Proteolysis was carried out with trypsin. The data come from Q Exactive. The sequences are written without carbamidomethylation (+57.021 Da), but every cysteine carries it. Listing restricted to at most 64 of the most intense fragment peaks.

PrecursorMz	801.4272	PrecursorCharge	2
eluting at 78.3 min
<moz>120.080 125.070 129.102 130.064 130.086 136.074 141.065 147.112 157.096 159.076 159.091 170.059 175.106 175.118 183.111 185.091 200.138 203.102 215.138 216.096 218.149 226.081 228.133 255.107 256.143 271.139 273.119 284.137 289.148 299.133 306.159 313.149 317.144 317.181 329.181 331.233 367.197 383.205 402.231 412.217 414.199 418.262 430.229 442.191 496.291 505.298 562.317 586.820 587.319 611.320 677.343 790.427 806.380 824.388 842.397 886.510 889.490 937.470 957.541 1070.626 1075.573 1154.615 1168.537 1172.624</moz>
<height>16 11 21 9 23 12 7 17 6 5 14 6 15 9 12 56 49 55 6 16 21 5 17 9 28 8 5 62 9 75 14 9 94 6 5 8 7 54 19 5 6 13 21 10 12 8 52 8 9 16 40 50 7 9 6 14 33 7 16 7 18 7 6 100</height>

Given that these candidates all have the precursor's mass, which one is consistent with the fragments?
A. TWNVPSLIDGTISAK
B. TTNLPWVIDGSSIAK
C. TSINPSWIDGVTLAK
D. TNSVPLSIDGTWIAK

Result: B, TTNLPWVIDGSSIAK. Ion types: b and y; matched: 3 for A, 15 for B, 3 for C and 4 for D.

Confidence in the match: secure, 99%
Peaks accounted for: y1 (147.112), y2 (218.149), y3 (331.233), y4 (418.262), y5 (505.298), y6 (562.317), y7 (677.343), y8 (790.427), y9 (889.490), y10 (1075.573), y11 (1172.624), y11++ (586.820), b2 (203.102), b3 (317.144), b4 (430.229), y1-H2O (129.102), y1-NH3 (130.086), y2-H2O (200.138), y11-H2O (1154.615), b2-H2O (185.091), b3-H2O (299.133), b4-H2O (412.217), a2 (175.106), a3 (289.148), a4 (402.231), TN internal (216.096), NL internal (228.133), PW-CO internal (256.143), PW internal (284.137), TNL internal (329.181), PWV internal (383.205), LPWV internal (496.291), PWVID internal (611.320), W immonium (159.091), y11++ isotope (587.319)